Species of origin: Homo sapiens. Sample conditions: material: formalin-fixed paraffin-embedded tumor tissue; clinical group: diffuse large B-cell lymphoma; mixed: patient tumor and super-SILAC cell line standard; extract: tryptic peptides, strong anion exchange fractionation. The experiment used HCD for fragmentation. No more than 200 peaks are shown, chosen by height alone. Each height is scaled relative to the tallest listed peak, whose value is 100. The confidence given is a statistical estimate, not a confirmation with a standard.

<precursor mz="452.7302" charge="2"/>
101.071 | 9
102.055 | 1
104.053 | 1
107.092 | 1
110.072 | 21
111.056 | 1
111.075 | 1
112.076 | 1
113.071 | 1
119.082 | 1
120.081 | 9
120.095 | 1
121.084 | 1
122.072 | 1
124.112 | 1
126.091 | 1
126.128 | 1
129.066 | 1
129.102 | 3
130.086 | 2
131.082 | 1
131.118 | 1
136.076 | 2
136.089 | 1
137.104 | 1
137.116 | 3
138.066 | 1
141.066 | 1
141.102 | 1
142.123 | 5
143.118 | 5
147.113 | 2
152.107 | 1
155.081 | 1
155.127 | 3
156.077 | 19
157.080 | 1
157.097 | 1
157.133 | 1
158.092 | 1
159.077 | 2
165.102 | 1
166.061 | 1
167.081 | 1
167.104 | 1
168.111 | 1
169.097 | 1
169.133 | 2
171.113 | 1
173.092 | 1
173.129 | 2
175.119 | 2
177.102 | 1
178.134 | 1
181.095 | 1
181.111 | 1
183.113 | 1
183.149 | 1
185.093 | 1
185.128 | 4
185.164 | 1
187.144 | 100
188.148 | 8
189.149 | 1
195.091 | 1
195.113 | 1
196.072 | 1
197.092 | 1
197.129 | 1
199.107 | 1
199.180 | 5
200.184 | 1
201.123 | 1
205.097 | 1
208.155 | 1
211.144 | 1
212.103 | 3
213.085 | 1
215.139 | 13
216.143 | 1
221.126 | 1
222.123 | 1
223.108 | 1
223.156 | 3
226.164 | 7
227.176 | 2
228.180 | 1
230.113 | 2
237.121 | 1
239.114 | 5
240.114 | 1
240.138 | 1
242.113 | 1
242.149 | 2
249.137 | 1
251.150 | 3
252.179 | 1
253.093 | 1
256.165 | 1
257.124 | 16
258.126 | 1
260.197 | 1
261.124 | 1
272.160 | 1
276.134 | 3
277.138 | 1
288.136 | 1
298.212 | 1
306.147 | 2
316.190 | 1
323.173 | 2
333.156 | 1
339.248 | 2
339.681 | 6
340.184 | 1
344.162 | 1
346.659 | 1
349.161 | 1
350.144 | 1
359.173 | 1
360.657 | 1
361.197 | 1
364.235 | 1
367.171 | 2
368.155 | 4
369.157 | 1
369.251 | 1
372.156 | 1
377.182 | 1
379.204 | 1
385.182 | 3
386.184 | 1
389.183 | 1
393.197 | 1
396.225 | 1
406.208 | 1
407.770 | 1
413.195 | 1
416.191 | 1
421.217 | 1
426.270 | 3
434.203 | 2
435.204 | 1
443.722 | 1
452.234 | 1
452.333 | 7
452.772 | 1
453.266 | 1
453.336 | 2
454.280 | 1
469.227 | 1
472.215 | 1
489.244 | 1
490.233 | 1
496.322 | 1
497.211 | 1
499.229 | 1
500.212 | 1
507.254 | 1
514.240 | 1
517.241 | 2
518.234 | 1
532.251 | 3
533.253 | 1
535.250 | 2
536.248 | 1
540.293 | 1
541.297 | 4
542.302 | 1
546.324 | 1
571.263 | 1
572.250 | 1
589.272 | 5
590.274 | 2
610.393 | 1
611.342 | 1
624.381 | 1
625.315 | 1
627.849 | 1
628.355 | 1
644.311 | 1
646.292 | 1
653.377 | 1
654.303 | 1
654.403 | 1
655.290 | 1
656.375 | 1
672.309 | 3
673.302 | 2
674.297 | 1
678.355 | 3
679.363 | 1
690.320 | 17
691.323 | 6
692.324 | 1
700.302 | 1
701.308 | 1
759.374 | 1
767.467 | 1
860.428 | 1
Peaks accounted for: y1 +H 156.077, y2 +T 257.124, y3 +Q 385.182, y4 +F 532.251, y5 +G 589.272, y6 +T 690.320, b2 +TI 215.139, b3 +T 316.190, y1-H2O 138.066, y2-H2O 239.114, y3-H2O 367.171, y3-NH3 368.155, y4-H2O 514.240, y5-H2O 571.263, y5-NH3 572.250, y6-H2O 672.309, y7-H2O(2+) 393.197, b2-H2O 197.129, a2 187.144, precursor-H2O(2+) 443.722, int(TG-CO) 131.082, int(TG-H2O) 141.066, int(TG) 159.077, int(GF-CO) 177.102, int(GF) 205.097, int(QT-H2O) 212.103, int(QT) 230.113, int(ITG) 272.160, int(FQ) 276.134, int(TGF-H2O) 288.136, int(TGF) 306.147, int(GFQ) 333.156, int(FQT-H2O) 359.173, int(FQT) 377.182, int(TGFQ) 434.203, imm Q 101.071, imm H 110.072, imm F 120.081, imm H iso1 111.075, imm F iso1 121.084, y1 iso1 157.080, a2 iso1 188.148, a2 iso2 189.149, b2 iso1 216.143, y2 iso1 258.126, int(FQ) iso1 277.138, y3-NH3 iso1 369.157, y3 iso1 386.184, int(TGFQ) iso1 435.204, y4 iso1 533.253, y5 iso1 590.274, y6 iso1 691.323, y6 iso2 692.324
Ranked matches:
1. TITGFQTH (confidence 0.99)
Formula: C40H61N11O13
Calculated mass: 903.4450 Da
Precursor mass error: +0.9 ppm
Bond coverage: 6 of 7
Organism: Homo sapiens
Measured neutral mass: 903.446 Da
Order not shown by the fragments: T1-I2